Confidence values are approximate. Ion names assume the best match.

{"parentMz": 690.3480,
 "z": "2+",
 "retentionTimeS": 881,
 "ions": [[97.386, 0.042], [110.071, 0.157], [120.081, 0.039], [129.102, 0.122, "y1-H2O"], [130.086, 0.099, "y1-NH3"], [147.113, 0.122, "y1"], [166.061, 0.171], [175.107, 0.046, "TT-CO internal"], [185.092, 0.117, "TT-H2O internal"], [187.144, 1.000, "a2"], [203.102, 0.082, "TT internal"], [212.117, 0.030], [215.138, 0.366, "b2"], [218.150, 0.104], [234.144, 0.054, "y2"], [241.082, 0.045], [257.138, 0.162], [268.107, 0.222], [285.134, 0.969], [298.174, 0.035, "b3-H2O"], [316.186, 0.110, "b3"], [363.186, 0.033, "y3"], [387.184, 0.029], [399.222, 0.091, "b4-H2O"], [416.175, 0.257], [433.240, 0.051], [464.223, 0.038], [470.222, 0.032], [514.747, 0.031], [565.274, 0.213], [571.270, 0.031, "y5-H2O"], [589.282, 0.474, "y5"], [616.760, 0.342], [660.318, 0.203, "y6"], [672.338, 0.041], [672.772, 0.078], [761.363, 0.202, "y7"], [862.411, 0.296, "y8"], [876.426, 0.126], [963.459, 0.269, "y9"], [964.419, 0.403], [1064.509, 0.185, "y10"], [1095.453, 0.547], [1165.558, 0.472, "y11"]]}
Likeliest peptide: TITTTTTAPEESK (prob. 99%)
Chemical formula: C57H98N14O25
Calculated monoisotopic mass: 1378.6828 Da
Bond coverage: 10 of 12
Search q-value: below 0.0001
Taxon: Nezara viridula
Measured neutral mass: 1378.681 Da
Order not fixed by the main ion series: T1-I2, P9-E10
Probably mixed in: FHMGNC[Carbamidomethyl]AENTAK, 2+, precursor 690.30. Ions: 218.150 y2, 285.134 b2, 416.175 b3, 433.240 y4, 964.419 y9, 1095.453 y10

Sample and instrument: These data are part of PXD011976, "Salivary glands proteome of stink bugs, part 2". The biological source of the sample is Nezara viridula. Conditions of this sample: material: salivary glands; sex and stage: mature female; extract: soluble protein extract, trypsin digest. For digestion, trypsin was used. The data come from Q Exactive Plus.